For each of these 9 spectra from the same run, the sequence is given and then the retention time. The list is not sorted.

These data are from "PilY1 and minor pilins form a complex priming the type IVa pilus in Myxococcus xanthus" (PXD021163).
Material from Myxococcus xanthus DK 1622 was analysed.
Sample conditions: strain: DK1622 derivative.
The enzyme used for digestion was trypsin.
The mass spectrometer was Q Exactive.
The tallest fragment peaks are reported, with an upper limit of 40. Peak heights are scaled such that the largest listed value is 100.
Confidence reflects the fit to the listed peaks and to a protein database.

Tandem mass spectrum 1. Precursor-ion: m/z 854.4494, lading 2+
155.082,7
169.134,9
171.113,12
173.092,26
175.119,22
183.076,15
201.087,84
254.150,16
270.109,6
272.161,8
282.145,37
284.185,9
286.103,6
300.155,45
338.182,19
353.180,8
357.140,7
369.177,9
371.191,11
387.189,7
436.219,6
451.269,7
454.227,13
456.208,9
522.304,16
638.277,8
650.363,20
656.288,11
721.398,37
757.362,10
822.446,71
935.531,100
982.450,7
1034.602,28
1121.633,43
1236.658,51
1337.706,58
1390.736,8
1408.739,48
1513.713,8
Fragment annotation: internal-AV (171.113), a2 (173.092), y1 (175.119), b2-H2O (183.076), b2 (201.087), a3 (272.161), b3-H2O (282.145), b3 (300.155), y2 (338.182), b4-H2O (353.180), b4 (371.191), internal-VATD (387.189), y3 (451.269), b5-H2O (454.227), y4 (522.304), y5 (650.363), b7-H2O (656.288), y6 (721.398), y7 (822.446), y8 (935.531), y9 (1034.602), y10 (1121.633), y11 (1236.658), y12 (1337.706), y13-H2O (1390.736), y13 (1408.739)
Candidates:
1. EAVATDSVLTAQALYR: secure, 99%
RT (min): 42.7

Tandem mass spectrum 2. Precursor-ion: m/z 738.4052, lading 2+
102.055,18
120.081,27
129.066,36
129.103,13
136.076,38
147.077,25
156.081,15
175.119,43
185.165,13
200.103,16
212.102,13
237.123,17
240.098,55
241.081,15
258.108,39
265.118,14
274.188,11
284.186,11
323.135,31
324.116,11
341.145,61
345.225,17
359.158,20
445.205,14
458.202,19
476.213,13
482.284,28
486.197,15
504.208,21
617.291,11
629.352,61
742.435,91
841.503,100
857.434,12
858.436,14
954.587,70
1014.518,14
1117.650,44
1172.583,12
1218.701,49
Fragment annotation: a1 (102.055), Imm-F (120.081), Imm-Y (136.076), y1 (175.119), internal-TY-CO (237.123), b2-H2O (240.098), b2-NH3 (241.081), b2 (258.108), internal-TY (265.118), y2 (274.188), b3-H2O (341.145), y3 (345.225), b3 (359.158), y4 (482.284), b4-H2O (504.208), b5-H2O (617.291), y5 (629.352), y6 (742.435), y7 (841.503), y8 (954.587), y9 (1117.650), y10 (1218.701)
Candidates:
1. EQTYLVIFHAVR: secure, 99%
RT (min): 47.2

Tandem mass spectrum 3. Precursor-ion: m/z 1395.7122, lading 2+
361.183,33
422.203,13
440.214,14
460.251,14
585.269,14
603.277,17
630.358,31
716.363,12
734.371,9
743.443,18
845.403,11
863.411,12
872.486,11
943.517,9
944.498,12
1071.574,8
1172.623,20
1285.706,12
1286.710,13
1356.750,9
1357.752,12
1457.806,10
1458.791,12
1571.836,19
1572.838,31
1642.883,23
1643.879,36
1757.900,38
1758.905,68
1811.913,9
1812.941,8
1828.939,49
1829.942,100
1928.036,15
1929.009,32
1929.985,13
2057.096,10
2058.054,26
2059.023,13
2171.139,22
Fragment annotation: y3 (361.183), b5-H2O (440.214), y4 (460.251), b6-H2O (603.277), y6 (630.358), b7-H2O (716.363), b7 (734.371), y7 (743.443), b8-H2O (845.403), b8 (863.411), y8 (872.486), y9 (943.517), y10 (1071.574), y11 (1172.623), y12 (1285.706), y12+i (1286.710), y13 (1356.750), y13+i (1357.752), y14 (1457.806), y15 (1571.836), y15+i (1572.838), y16 (1642.883), y16+i (1643.879), y17 (1757.900), y17+i (1758.905), y18-NH3 (1811.913), y18 (1828.939), y18+i (1829.942), y19 (1928.036)
Candidates:
1. EGVATYLEVADANTALTQAEIGLVGER: secure, 99%
RT (min): 63.7

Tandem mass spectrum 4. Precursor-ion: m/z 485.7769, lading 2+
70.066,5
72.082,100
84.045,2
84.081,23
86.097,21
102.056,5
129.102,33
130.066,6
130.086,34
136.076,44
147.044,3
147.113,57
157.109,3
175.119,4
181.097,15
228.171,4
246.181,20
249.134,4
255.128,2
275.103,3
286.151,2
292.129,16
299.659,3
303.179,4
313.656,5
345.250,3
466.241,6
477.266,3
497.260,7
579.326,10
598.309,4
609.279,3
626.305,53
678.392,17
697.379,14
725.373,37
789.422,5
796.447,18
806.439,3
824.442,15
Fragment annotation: Imm-P (70.066), Imm-V (72.082), Imm-E-H2O (84.045), Imm-K-NH3 (84.081), Imm-E (102.056), y1-H2O (129.102), y1-NH3 (130.086), y1 (147.113), y2-H2O (228.171), y2 (246.181), b4²⁺ (249.134), b5²⁺ (313.656), y3 (345.250), p-NH3²⁺ (477.266), b4 (497.260), a5 (598.309), b5-NH3 (609.279), b5 (626.305), a6 (697.379), b6 (725.373), a7 (796.447), b7 (824.442)
Candidates:
1. RGPWEVVK: secure, 99%
Further peaks fit a co-eluting peptide: YQVIYGAR/2 at m/z 485.26, with y1 (175.119), b2 (292.129), y3 (303.179), y4 (466.241), y5 (579.326), y6 (678.392)
RT (min): 21.5

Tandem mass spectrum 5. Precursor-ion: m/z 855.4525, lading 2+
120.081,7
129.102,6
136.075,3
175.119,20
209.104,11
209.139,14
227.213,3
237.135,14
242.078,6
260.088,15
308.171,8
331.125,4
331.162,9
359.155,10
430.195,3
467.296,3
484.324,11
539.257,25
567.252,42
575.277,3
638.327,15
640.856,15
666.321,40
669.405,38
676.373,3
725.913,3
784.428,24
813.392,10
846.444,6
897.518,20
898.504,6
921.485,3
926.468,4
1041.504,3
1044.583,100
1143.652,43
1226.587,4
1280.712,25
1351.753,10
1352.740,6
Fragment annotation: Imm-F (120.081), y1 (175.119), internal-AH (209.104), internal-HV-CO (209.139), internal-HV (237.135), b3-H2O (242.078), b3 (260.088), internal-VAH (308.171), a4 (331.162), b4 (359.155), b5 (430.195), y4-NH3 (467.296), y4 (484.324), a6 (539.257), b6 (567.252), a7 (638.327), y11²⁺ (640.856), b7 (666.321), y6 (669.405), y12²⁺ (676.373), y13²⁺ (725.913), y7 (784.428), b8 (813.392), p-H2O²⁺ (846.444), y8 (897.518), b9 (926.468), b10 (1041.504), y9 (1044.583), y10 (1143.652), b12 (1226.587), y11 (1280.712), y12 (1351.753)
Candidates:
1. GSDVAHVFIDGQPVLR: secure, 99%
RT (min): 41.1

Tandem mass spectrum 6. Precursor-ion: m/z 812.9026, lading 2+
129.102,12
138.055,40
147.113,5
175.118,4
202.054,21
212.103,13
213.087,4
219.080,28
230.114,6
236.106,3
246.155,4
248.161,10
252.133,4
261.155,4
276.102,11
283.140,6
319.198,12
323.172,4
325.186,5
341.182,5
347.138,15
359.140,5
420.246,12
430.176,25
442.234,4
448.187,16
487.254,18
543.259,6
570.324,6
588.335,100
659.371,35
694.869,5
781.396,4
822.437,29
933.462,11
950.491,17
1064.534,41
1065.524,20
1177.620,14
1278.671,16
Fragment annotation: y1-H2O (129.102), y1 (147.113), internal-QT-H2O (212.103), b2 (219.080), internal-QT (230.114), y2 (248.161), internal-M(+15.99)Q (276.102), b3-CH4SO (283.140), y3 (319.198), internal-APAT (341.182), b3 (347.138), y4 (420.246), b4-H2O (430.176), b4 (448.187), b5-H2O (543.259), y6-H2O (570.324), y6 (588.335), y7 (659.371), y13-H2O²⁺ (694.869), y8 (822.437), y9-NH3 (933.462), y9 (950.491), y10 (1064.534), y11 (1177.620), y12 (1278.671)
Candidates:
1. AM(+15.99)QTINQYAPATATK: secure, 99%
RT (min): 21.1

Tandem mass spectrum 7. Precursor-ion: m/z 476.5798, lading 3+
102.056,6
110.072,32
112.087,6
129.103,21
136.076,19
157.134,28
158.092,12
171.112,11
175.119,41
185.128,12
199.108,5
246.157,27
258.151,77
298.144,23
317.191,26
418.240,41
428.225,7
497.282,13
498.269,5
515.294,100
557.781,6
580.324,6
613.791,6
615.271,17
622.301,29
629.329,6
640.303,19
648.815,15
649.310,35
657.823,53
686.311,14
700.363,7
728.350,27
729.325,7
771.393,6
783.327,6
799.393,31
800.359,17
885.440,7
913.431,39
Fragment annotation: Imm-E (102.056), Imm-R-NH3 (112.087), a2 (157.134), y1-NH3 (158.092), internal-PT-CO (171.112), y1 (175.119), b2 (185.128), internal-PT (199.108), y2 (246.157), y5²⁺ (258.151), y3 (317.191), y4 (418.240), y5-H2O (497.282), y5-NH3 (498.269), y5 (515.294), y10²⁺ (557.781), y11-NH3²⁺ (613.791), y11²⁺ (622.301), y6 (629.329), y12-H2O²⁺ (648.815), y12-NH3²⁺ (649.310), y12²⁺ (657.823), y7 (700.363), b6 (728.350), a7 (771.393), b7 (799.393), a8 (885.440), b8 (913.431)
Candidates:
1. IAEREEANPTAAR: secure, 99%
RT (min): 6.6

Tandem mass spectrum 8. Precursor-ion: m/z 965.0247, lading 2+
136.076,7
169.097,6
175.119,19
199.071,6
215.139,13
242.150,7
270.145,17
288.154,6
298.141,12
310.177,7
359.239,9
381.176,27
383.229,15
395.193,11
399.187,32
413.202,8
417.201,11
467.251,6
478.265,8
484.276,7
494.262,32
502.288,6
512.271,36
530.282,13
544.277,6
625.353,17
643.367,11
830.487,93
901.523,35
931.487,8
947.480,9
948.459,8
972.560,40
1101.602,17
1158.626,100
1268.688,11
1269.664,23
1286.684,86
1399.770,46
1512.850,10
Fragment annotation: internal-AP (169.097), y1 (175.119), b2-H2O (199.071), internal-TL (215.139), internal-IQ (242.150), a3 (288.154), b3-H2O (298.141), y3 (359.239), b4-H2O (399.187), b4 (417.201), y10-NH3²⁺ (478.265), a5 (502.288), b5-H2O (512.271), b5 (530.282), b6-H2O (625.353), b6 (643.367), y8 (830.487), y9 (901.523), y10 (972.560), y11 (1101.602), y12 (1158.626), y13-NH3 (1269.664), y13 (1286.684), y14 (1399.770), y15 (1512.850)
Candidates:
1. ESVTLIQGEAAPGAFVALR: secure, 99%
RT (min): 53.5

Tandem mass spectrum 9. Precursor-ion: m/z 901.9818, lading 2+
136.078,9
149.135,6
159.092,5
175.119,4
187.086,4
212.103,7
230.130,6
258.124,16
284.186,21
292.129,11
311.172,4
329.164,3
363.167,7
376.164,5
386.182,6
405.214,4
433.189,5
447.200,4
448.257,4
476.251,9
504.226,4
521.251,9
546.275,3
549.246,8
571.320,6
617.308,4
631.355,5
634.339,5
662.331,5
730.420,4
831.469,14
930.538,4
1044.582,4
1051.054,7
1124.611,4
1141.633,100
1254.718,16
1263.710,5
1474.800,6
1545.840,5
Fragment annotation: Imm-Y (136.078), Imm-W (159.092), y1 (175.119), internal-PN (212.103), a2 (230.130), b2 (258.124), internal-AGY (292.129), internal-PNV (311.172), b3 (329.164), b4 (386.182), internal-AGYL (405.214), a5 (521.251), b5 (549.246), y11²⁺ (571.320), y6 (631.355), a6 (634.339), b6 (662.331), y7 (730.420), y8 (831.469), y9 (930.538), y10 (1044.582), y11-NH3 (1124.611), y11 (1141.633), y12 (1254.718), y14 (1474.800), y15 (1545.840)
Candidates:
1. AWAGYLPNVTVNGAITR: secure, 99%
RT (min): 51.0